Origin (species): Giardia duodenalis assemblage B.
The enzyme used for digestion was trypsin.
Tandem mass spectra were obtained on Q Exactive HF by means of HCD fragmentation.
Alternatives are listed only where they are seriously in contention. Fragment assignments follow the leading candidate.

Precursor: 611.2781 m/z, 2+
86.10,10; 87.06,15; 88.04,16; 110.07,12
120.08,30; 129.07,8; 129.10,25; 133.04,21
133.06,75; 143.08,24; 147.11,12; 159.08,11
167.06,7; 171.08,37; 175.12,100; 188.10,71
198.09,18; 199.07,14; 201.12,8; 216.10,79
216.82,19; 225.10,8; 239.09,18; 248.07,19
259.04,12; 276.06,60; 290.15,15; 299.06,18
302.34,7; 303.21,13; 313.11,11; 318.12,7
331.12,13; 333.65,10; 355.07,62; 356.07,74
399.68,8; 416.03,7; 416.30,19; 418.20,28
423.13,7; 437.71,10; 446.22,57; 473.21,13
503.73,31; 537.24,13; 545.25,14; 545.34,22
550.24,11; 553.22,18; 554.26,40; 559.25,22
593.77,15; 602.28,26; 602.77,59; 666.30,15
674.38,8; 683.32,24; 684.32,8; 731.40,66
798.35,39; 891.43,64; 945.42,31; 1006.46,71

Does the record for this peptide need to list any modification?
Yes. What should be reported: carbamidomethylation on C4.

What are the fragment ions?
175.12 y1, 303.21 y2, 416.30 y3, 545.34 y4, 674.38 y5, 731.40 y6, 891.43 y7, 446.22 y7++, 1006.46 y8, 503.73 y8++, 554.26 y9++, 216.10 b2, 331.12 b3, 437.71 y7-NH3++, 198.09 b2-H2O, 199.07 b2-NH3, 313.11 b3-H2O, 87.06 a1, 188.10 a2, 602.77 prec-NH3++, 248.07 internal DC[Carbamidomethyl]-CO, 276.06 internal DC[Carbamidomethyl], 86.10 imm. L/I, 88.04 imm. D, 133.04 imm. C(cam)

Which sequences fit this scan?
{"NTDC[Carbamidomethyl]GEELKR": "firm"}

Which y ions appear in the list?
y1, y2, y3, y4, y5, y6, y7, y8 and y9.

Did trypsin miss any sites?
1 in total, after K9.